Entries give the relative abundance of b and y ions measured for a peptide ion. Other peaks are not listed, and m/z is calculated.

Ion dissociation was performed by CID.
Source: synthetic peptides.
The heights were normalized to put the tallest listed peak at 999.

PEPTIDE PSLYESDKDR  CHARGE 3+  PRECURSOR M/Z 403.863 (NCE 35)
175.119	60	y1
185.092	40	b2
209.624	20	y3++
267.138	20	y4++
290.146	30	y2
298.176	20	b3
310.654	250	y5++
375.175	20	y6++
418.241	50	y3
456.707	150	y7++
461.239	20	b4
513.249	509	y8++
518.235	90	b9++
533.268	30	y4
556.765	999	y9++
590.282	50	b5
620.300	50	y5
749.342	40	y6
912.406	20	y7

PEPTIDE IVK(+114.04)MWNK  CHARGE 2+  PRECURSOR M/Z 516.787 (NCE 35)
147.113	10	y1
213.160	210	b2
261.156	140	y2
289.641	10	y4++
386.712	50	b5++
410.710	300	y5++
443.734	30	b6++
447.235	150	y3
455.298	250	b3
460.245	410	y6++
578.276	390	y4
586.338	110	b4
772.417	160	b5
820.413	999	y5
886.460	150	b6
919.482	80	y6

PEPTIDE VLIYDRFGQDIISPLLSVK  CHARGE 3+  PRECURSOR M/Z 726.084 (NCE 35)
213.160	30	b2
326.244	40	b3
328.721	20	y6++
333.213	30	y3
372.237	20	y7++
428.779	30	y8++
446.297	20	y4
485.321	20	y9++
489.307	20	b4
542.834	20	y10++
546.795	40	b9++
559.381	20	y5
604.334	629	b5
606.864	30	y11++
635.374	20	y12++
656.434	280	y6
660.851	669	b11++
708.909	140	y13++
717.393	340	b12++
743.466	539	y7
760.435	80	b6
786.959	40	y14++
844.473	160	y15++
856.550	769	y8
865.977	30	b15++
907.504	30	b7
922.519	60	b16++
926.004	639	y16++
964.525	20	b8
969.634	90	y9
982.546	999	y17++
1015.570	20	b18++
1039.088	30	y18++
1084.661	60	y10
1092.584	30	b9
1207.611	110	b10
1320.695	40	b11
1433.779	10	b12

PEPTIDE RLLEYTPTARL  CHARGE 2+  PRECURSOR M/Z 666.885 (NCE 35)
270.192	30	b2
359.240	20	y3
383.277	40	b3
512.319	310	b4
557.341	90	y5
588.835	240	y10++
601.338	310	b10++
658.388	999	y6
675.382	60	b5
776.430	290	b6
821.452	310	y7
950.494	80	y8
974.531	90	b8
1045.568	110	b9
1063.578	150	y9
1176.662	120	y10

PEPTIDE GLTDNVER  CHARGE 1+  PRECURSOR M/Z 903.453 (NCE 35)
403.230	30	y3
501.230	30	b5
517.273	999	y4
600.299	60	b6
632.300	40	y5
729.341	20	b7
733.348	20	y6